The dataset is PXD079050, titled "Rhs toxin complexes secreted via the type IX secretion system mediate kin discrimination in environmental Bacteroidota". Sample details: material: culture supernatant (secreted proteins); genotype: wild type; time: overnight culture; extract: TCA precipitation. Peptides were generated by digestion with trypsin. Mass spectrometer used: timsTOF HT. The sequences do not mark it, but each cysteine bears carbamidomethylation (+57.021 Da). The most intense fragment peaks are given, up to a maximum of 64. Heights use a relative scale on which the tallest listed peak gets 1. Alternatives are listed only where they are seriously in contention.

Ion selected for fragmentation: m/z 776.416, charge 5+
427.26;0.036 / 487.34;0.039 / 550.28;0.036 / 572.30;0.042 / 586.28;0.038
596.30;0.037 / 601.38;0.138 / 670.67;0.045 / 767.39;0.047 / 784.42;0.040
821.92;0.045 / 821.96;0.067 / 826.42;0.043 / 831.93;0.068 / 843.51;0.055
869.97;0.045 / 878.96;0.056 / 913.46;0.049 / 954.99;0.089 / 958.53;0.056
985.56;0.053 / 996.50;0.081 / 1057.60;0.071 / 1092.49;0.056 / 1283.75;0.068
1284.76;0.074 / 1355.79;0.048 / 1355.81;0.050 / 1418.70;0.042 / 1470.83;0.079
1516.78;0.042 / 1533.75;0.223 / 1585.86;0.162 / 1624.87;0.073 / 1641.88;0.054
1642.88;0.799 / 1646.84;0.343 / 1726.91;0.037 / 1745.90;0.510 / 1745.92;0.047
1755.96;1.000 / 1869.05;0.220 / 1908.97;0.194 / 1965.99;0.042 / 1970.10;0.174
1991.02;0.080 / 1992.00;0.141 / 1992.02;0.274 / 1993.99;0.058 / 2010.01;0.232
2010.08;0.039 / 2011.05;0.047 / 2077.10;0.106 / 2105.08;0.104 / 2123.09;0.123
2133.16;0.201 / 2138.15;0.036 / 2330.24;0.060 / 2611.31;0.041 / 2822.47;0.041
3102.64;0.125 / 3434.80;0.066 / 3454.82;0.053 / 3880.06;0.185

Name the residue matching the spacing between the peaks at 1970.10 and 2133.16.
Measured gap 163.06 versus residue mass 163.06: a match to tyrosine (Y).

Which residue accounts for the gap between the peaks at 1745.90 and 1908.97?
Taking the difference yields 163.07, in agreement with tyrosine (Y), residue mass 163.06.

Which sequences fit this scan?
AIELKPDMANAHQNLVYTIIGDDAKVVDEINALRK (confident)

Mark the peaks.
487.34 [y4] | 601.38 [y5] | 843.51 [y7] | 958.53 [y8] | 1057.60 [y9] | 1284.76 [y11] | 1355.81 [y12] | 1470.83 [y13] | 1585.86 [y14] | 1642.88 [y15] | 1755.96 [y16] | 1869.05 [y17] | 1970.10 [y18] | 985.56 [y18^2+] | 2133.16 [y19] | 427.26 [b4] | 1533.75 [b14] | 767.39 [b14^2+] | 1646.84 [b15] | 1745.90 [b16] | 1908.97 [b17] | 954.99 [b17^2+] | 2010.01 [b18] | 670.67 [b18^3+] | 2123.09 [b19] | 1624.87 [y15-H2O] | 869.97 [y16-NH3^2+] | 3434.80 [y31-NH3] | 1992.00 [b18-H2O] | 996.50 [b18-H2O^2+] | 2105.08 [b19-H2O]

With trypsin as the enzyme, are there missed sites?
2 in total, after K25 and R34.

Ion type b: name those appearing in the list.
b4, b14, b15, b16, b17, b18 and b19.